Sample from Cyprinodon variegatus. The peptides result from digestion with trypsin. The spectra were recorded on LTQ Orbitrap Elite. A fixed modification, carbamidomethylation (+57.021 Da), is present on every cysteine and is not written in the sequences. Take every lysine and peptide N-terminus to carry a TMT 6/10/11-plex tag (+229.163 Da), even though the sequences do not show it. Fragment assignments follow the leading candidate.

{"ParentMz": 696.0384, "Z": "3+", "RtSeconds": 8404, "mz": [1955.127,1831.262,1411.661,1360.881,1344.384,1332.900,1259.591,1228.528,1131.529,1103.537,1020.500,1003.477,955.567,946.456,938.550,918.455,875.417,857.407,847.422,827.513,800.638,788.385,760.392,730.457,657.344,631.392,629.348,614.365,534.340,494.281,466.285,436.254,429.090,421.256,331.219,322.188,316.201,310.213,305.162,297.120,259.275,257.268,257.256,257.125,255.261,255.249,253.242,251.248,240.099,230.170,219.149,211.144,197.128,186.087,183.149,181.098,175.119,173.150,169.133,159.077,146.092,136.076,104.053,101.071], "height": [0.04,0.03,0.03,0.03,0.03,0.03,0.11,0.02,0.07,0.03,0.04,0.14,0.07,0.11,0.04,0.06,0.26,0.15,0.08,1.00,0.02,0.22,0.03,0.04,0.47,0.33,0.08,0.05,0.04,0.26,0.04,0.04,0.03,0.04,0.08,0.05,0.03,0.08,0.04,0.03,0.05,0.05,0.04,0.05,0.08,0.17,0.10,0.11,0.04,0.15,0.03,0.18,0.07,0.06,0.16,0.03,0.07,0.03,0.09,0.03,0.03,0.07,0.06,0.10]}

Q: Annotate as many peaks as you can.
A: y1 175.119; y2 322.188; y3 421.256; y4 534.340; y5 631.392; y5++ 316.201; y6 730.457; y7 827.513; y8 955.567; b1 331.219; b2 494.281; b3 657.344; b4 788.385; b5 875.417; b6 946.456; b7 1003.477; b8 1131.529; b9 1259.591; y2-NH3 305.162; y5-NH3 614.365; y8-NH3 938.550; b5-H2O 857.407; a2 466.285; a3 629.348; a4 760.392; a5 847.422; a6 918.455; a8 1103.537; SA internal 159.077; PV-CO internal 169.133; PI-CO internal 183.149; GQ internal 186.087; PV internal 197.128; PI internal 211.144; QQ internal 257.125; VPI internal 310.213; imm. Q 101.071; imm. M 104.053; imm. Y 136.076; intact tag 230.170

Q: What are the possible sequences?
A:
  TYYMSAGQQPVPIVFR	99%

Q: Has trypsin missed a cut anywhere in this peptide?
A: There are none.

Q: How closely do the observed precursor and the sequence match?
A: Referenced to the computed m/z of 696.0380, the error is +0.6 ppm.